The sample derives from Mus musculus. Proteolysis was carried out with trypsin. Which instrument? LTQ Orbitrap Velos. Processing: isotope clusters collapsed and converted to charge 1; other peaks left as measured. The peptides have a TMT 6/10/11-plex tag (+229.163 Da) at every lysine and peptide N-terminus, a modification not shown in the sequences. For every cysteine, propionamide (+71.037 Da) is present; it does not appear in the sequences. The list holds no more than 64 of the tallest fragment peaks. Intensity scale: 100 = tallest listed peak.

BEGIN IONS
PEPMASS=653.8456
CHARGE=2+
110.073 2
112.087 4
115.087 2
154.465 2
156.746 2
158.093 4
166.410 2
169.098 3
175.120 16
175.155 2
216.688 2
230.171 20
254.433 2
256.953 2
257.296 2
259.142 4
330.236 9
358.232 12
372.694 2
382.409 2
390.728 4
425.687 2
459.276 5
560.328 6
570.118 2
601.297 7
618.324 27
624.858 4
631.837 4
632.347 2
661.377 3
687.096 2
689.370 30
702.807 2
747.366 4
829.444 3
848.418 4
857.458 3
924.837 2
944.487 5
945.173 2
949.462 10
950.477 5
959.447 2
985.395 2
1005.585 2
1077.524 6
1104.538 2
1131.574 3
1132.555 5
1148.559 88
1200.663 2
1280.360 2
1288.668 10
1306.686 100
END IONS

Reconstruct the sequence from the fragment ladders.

The precursor at m/z 653.8456 with charge 2+ has a neutral mass of 1305.677 Da.

y-ion ladder, read starting at the C-terminus, from H2O plus a proton (19.018):
y1 175.120: +156.102 = R
y? 618.324: +443.204 = residues not identified by this step
y? 747.366: +129.042 = E
y? 848.418: +101.052 = T
y? 949.462: +101.044 = T
The gap from the last y ion to the whole peptide (MH+) is 357.22, which corresponds to Q with the terminal +229.16

For the b series, read from the N-terminus and start from a proton (1.007):
b1 358.232: +357.225 = Q with the terminal +229.16
b2 459.276: +101.044 = T
b3 560.328: +101.052 = T
b4 689.370: +129.042 = E
b6 857.458: +168.088 = maybe A + P; order not shown
b7 944.487: +87.029 = S
Mass difference, last b ion to MH+ minus H2O: 344.19 = residues not identified by this step

Given the precursor mass, the b ion at 944.487 and the y ion at 175.120 break bonds that are 188.08 apart: maybe S + T; order not shown

These steps get as far as QTTE<gap 168.088>S<gap 188.08>R, leaving the gaps open.

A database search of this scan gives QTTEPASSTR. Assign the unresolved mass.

168.088 = PA (calculated 168.090)
188.08 = ST (calculated 188.080)
Whole peptide: calculated 1305.673 Da, measured 1305.677.

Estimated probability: 99%
Fragment ions:
  1306.686 precursor
  689.370 b4
  618.324 y6
  230.171 cleaved tag
  175.120 y1
  358.232 b1
  949.462 y9
  330.236 a1
  601.297 y6-NH3
  560.328 b3
  944.487 b7
  459.276 b2
  158.093 y1-NH3
  848.418 y8
  747.366 y7
  112.087 imm R-NH3
  259.142 y2-NH3
  857.458 b6
  661.377 a4